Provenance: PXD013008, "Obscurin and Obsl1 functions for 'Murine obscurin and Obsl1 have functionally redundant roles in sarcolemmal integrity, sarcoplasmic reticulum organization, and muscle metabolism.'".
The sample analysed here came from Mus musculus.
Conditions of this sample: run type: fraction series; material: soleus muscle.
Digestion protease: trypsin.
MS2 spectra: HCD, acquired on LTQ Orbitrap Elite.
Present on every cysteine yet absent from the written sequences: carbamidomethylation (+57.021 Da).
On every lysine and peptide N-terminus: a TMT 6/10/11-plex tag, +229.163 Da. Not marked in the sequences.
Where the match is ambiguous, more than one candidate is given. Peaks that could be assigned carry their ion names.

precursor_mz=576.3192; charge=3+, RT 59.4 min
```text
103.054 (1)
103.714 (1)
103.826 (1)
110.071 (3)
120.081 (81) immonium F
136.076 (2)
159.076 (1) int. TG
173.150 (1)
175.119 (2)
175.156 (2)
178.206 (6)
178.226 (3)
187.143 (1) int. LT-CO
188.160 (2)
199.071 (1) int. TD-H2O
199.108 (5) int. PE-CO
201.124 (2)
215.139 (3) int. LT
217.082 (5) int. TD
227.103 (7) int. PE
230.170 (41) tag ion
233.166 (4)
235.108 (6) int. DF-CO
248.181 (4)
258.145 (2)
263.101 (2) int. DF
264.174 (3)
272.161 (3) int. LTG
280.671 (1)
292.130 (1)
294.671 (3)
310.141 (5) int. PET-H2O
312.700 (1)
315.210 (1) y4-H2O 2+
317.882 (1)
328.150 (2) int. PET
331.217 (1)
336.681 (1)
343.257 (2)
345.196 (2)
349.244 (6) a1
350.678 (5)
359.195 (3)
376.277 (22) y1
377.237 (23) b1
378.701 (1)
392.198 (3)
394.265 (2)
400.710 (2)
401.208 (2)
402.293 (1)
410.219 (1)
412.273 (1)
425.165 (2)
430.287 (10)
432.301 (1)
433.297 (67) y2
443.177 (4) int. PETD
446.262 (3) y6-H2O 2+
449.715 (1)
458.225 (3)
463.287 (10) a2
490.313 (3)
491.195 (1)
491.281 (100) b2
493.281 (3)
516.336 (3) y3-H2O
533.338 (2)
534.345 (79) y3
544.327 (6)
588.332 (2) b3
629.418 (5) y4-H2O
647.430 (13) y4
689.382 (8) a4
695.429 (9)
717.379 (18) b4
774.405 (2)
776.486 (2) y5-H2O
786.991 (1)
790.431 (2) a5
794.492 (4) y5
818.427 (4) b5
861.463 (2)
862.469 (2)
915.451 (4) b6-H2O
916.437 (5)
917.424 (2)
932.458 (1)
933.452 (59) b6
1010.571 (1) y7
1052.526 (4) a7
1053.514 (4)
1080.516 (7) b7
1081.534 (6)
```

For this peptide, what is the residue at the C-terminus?
K, lysine.

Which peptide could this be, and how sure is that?
1. FNPETDFLTGK: high

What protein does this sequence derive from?
Aconitate hydratase, mitochondrial (Aco2, Q99KI0), residues 507 to 517.

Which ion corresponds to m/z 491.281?
m/z 491.281 = b2; the first 2 residues (FN), charge 1+.

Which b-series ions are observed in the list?
b1, b2, b3, b4, b5, b6 and b7.

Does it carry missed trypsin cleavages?
None.